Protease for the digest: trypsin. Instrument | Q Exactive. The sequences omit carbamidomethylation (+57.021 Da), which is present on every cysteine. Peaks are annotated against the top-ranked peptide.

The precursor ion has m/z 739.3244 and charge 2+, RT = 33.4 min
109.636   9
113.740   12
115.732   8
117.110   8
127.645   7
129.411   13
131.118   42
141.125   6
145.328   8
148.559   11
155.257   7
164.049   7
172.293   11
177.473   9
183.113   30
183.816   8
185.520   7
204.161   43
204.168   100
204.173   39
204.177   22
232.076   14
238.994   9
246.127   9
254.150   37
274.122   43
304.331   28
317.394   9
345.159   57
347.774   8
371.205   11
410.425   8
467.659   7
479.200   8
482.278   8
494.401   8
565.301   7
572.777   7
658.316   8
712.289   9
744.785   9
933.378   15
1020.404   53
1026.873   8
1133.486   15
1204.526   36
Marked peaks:
a2: 246.127
b2: 274.122
b3: 345.159
y3: 371.205
y6: 658.316
y8: 933.378
y9: 1020.404
y10: 1133.486
y11: 1204.526
Peptide call: LCALSCDSAESHK [0.99]
Monoisotopic mass: 1476.6337 Da
Matched intensity: 29%
Bonds covered: 6 of 12
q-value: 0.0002
Precursor neutral mass: 1476.634 Da